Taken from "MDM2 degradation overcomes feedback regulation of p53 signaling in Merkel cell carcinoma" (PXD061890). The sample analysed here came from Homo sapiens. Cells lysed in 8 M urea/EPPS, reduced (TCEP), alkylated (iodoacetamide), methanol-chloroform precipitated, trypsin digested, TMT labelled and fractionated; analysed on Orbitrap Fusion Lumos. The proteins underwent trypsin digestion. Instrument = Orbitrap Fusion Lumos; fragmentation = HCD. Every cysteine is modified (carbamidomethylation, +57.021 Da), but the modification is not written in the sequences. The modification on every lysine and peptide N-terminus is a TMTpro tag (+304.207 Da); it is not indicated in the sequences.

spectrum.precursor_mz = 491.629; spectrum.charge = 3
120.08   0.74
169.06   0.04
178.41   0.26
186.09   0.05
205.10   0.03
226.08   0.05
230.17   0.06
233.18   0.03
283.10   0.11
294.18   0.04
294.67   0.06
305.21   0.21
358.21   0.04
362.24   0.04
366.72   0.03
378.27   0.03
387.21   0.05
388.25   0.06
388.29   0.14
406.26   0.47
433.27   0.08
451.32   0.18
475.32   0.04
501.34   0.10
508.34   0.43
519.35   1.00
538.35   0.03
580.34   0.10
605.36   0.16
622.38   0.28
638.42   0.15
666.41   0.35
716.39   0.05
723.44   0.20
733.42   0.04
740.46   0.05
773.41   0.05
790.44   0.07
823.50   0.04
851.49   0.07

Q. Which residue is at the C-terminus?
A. Lysine, written K.

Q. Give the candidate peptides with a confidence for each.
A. TLFGQNGK - 99%

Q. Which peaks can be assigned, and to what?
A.
* 120.08 = immonium F
* 186.09 = internal GQ
* 205.10 = internal FG
* 305.21 = intact tag
* 378.27 = a1+
* 406.26 = b1+
* 451.32 = y1+
* 501.34 = b2-H2O+
* 508.34 = y2+
* 519.35 = b2+
* 605.36 = y3-NH3+
* 622.38 = y3+
* 638.42 = a3+
* 666.41 = b3+
* 723.44 = b4+
* 733.42 = y4-NH3+
* 790.44 = y5-NH3+
* 823.50 = a5+
* 851.49 = b5+

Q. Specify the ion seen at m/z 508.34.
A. m/z 508.34 is y2+: the last 2 residues (GK), charge 1+.

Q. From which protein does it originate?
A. Nuclear pore complex protein Nup88 (NUP88, Q99567), residues 252 to 259.

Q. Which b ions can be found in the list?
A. b1, b2, b3, b4 and b5.

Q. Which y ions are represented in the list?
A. y1, y2 and y3.